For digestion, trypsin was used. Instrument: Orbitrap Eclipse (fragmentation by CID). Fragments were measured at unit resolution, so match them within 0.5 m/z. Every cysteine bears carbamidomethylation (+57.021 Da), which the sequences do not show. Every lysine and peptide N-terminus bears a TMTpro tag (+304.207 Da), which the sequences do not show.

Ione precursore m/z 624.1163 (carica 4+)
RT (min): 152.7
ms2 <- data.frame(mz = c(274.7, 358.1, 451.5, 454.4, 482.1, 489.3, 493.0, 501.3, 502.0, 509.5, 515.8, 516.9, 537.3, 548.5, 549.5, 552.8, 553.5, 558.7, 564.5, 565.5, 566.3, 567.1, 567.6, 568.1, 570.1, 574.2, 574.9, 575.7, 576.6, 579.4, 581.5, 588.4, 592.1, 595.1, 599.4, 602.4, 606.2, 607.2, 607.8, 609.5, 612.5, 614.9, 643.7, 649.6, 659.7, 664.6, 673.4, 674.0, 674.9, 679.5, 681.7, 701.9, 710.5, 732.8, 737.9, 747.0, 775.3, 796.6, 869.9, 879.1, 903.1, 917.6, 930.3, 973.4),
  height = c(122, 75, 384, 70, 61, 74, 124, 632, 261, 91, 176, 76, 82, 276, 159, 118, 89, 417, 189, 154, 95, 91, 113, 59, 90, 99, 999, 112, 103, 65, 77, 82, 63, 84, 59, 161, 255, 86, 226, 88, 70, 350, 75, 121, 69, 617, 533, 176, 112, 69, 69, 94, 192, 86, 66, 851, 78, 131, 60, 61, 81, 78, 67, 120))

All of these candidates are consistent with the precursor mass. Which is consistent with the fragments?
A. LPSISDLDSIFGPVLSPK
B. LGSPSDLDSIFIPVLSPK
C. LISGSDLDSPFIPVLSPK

A.

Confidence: 99%
Ions assigned:
- y1, 451.5
- y7²⁺, 501.3
- y2, 548.5
- y8²⁺, 574.9
- b3, 602.4
- b10-H2O²⁺, 664.6
- b10²⁺, 673.4
- y11²⁺, 732.8
- b11²⁺, 747.0
- b6, 917.6
- b15²⁺, 930.3